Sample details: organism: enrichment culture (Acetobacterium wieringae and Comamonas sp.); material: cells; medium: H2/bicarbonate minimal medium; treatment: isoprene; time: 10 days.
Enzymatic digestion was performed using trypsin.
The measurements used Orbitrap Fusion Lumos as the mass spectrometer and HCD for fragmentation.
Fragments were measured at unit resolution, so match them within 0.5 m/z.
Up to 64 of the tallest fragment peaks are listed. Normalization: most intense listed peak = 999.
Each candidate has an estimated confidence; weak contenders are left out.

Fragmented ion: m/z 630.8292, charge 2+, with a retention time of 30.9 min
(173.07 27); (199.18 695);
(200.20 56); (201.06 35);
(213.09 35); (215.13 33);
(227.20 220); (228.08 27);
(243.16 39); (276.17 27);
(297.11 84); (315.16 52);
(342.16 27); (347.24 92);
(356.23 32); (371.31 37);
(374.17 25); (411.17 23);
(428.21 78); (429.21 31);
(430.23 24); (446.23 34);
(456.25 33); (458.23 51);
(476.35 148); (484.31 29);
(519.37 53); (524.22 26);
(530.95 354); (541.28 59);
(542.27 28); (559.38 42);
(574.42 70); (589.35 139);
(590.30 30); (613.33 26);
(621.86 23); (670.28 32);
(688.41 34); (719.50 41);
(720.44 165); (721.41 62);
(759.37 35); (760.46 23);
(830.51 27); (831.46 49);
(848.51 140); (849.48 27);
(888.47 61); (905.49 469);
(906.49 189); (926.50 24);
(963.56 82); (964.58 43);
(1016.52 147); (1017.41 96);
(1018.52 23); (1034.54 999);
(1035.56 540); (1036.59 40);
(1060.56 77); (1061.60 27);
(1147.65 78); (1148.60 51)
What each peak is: {"276.17": "y2+", "347.24": "y3+", "476.35": "y4+", "589.35": "y5+", "720.44": "y6+", "848.51": "y7+", "905.49": "y8+", "1034.54": "y9+", "1147.65": "y10+", "574.42": "y10++", "227.20": "b2+", "356.23": "b3+", "541.28": "b5+", "458.23": "y4-H2O+", "830.51": "y7-H2O+", "831.46": "y7-NH3+", "888.47": "y8-NH3+", "1016.52": "y9-H2O+", "524.22": "b5-NH3+", "199.18": "a2+", "621.86": "precursor-H2O++", "542.27": "b5+ isotope", "590.30": "y5+ isotope", "721.41": "y6+ isotope", "849.48": "y7+ isotope", "906.49": "y8+ isotope", "1017.41": "y9-H2O+ isotope", "1035.56": "y9+ isotope", "1148.60": "y10+ isotope"}
Top hit: LIEGQMLEAEK (confidence 99%)
Modified residues: none; Calculated mass: 1259.6431 Da; Backbone bonds with an ion: 9 of 10; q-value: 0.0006; Residues whose order the peaks leave open: E10-K11